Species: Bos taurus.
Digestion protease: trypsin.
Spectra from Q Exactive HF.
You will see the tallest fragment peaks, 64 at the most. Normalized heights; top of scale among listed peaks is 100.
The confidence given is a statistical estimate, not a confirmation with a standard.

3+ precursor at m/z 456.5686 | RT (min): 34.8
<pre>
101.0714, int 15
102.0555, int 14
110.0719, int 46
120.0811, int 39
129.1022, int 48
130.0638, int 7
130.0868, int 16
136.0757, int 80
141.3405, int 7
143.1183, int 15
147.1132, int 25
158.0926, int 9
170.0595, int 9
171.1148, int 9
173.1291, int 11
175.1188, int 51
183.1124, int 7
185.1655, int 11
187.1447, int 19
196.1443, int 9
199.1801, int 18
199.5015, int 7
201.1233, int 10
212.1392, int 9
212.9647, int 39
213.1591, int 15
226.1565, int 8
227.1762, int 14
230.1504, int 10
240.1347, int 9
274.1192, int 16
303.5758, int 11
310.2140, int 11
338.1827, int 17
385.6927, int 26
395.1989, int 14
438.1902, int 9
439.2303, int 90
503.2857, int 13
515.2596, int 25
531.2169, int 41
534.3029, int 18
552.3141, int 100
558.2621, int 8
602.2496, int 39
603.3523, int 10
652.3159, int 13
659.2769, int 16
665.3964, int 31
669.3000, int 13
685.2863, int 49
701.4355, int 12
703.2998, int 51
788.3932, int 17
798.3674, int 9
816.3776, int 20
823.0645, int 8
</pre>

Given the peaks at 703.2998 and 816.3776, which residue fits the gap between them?
The difference is 113.0778, which corresponds to leucine or isoleucine (L/I), residue mass 113.0841.

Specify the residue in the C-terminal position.
Arginine, i.e. R.

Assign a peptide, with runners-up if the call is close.
SRGDDATLLTYR, 0.99

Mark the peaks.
{"y4+": 552.3141, "y3+": 439.2303, "imm. Y": 136.0757, "b7+": 703.2998, "y1+": 175.1188, "b7-H2O+": 685.2863, "b5+": 531.2169, "b6+": 602.2496, "y5+": 665.3964, "b8+": 816.3776, "y4-H2O+": 534.3029, "int. LL-CO": 199.1801, "a8+": 788.3932, "y2+": 338.1827, "int. LL": 227.1762, "y1-NH3+": 158.0926, "b8-H2O+": 798.3674}

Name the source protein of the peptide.
Rho GTPase-activating protein 18 (ARHGAP18, A0AAF6DLS1), residues 255 to 266.

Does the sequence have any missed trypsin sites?
1: after R2.